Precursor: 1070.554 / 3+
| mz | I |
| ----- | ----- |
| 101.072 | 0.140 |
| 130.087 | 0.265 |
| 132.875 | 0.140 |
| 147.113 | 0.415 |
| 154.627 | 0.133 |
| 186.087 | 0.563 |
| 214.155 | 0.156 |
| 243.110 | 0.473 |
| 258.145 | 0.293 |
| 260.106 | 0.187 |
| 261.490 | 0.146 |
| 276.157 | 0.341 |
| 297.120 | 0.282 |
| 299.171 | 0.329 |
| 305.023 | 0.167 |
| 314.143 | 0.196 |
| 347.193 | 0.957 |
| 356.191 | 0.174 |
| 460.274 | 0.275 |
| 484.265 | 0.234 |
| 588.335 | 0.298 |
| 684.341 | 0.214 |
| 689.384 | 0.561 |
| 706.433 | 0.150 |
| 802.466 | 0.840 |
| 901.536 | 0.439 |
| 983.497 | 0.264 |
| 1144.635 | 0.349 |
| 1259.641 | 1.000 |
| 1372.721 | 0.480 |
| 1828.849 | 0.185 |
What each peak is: {"y1+ +K": 147.113, "y2+ +E": 276.157, "y3+ +A": 347.193, "y4+ +I": 460.274, "y5+ +Q": 588.335, "y6+ +T": 689.384, "y7+ +L": 802.466, "y8+ +V": 901.536, "y10+ +NE": 1144.635, "y11+ +D": 1259.641, "y12+ +L": 1372.721, "b2+ +GQ": 186.087, "b3+ +G": 243.110, "b4+ +I": 356.191, "b9+": 983.497, "y1-NH3+": 130.087, "y2-H2O+": 258.145, "int(MQ)": 260.106, "int(QGI)": 299.171, "int(QGQ)": 314.143, "Imm-Q": 101.072}
Top hit: GQGIQLEAWSPLMQGQLLDNEVLTQIAEK
Reliability: firm, 99%
PTMs: none
Elemental formula: C141H229N37O46S
Bonds covered: 15 of 28
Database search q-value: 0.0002
Order not fixed by the main ion series: G1-Q2, Q5-W9, S10-L17, N20-E21

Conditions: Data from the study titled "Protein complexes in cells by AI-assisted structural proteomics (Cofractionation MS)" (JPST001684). The origin of the sample is Bacillus subtilis subsp. subtilis str. 168. Sample details: strain: 168. Enzyme used for proteolysis: trypsin. The mass spectrometer was Q Exactive.